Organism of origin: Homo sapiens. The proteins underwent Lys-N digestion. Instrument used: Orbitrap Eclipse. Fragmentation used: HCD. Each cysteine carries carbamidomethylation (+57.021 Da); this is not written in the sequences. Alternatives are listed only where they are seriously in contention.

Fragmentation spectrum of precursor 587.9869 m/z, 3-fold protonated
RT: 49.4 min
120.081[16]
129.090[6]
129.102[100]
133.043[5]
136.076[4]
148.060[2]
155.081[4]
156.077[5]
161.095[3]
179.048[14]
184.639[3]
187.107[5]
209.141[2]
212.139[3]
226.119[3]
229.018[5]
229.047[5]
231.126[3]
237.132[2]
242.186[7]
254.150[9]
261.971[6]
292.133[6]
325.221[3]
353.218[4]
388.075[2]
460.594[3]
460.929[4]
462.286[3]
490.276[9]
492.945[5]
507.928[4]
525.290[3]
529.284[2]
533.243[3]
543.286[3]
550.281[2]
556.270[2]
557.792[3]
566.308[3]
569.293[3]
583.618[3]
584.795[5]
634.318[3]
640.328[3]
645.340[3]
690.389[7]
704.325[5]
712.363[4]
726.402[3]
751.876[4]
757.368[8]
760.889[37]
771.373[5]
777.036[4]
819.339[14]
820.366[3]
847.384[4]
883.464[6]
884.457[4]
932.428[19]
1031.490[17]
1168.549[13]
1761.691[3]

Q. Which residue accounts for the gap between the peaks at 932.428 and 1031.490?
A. The interval measures 99.062 and matches valine (V), residue mass 99.068.

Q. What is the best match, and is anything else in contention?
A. LKPGVVHVIDVDRGEE
Probability: 99%

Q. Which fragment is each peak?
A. 760.889 y14++; 932.428 y8+; 1031.490 y9+; 819.339 y7+; 1168.549 y10+; 490.276 internal PGVVH; 254.150 internal PGV; 242.186 b2+; 704.325 y6+; 712.363 y13++; 353.218 internal PGVV; 751.876 y14-H2O++; 634.318 y11++; 148.060 y1+

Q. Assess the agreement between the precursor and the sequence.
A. The calculated m/z comes out at 587.9880, for an error of -1.8 ppm.

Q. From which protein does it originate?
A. Aquaporin-4 (AQP4, P55087), residues 294 to 309.